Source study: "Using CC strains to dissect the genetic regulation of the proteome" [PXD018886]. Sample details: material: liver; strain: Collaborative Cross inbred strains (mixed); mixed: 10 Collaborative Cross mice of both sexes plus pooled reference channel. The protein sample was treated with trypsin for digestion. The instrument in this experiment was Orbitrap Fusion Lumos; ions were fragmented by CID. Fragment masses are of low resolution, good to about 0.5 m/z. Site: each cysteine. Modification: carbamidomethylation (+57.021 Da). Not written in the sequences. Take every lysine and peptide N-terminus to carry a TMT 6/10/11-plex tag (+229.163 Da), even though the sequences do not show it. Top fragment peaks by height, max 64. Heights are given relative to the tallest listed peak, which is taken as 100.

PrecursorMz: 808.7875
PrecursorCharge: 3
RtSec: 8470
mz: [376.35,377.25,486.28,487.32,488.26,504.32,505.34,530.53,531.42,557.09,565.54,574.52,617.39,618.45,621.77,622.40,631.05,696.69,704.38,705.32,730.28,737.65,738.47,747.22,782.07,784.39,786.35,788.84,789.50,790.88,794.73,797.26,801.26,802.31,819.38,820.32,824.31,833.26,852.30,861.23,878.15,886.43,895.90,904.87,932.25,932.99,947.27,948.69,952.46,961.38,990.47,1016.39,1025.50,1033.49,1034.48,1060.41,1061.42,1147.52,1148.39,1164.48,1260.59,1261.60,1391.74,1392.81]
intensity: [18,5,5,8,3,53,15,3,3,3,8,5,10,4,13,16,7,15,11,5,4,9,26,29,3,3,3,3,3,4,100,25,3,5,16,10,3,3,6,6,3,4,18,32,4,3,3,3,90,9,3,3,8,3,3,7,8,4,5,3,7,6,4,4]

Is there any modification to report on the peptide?
No, there is none to report.

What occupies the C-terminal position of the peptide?
Lysine [K].

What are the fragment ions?
376.35 y1; 504.32 y2; 617.39 y3; 819.38 y5; 1033.49 y7; 1060.41 b7; 1147.52 b8; 1260.59 b9; 1391.74 b10; 696.69 b10++; 747.22 b11++; 904.87 b14++; 961.38 b15++; 1025.50 b16++; 486.28 y2-H2O; 487.32 y2-NH3; 621.77 b9-H2O++; 794.73 b12-H2O++; 952.46 b15-H2O++; 704.38 y4 or b4; 895.90 b14-H2O++ or b14-NH3++; 377.25 y1 M+1; 488.26 y2-NH3 M+1; 505.34 y2 M+1; 618.45 y3 M+1; 820.32 y5 M+1; 1261.60 b9 M+1; 1392.81 b10 M+1

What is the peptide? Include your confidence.
LDVFENISLMTLDSLQK
ID confidence: secure
Competing matches: nothing close

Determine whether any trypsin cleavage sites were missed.
No.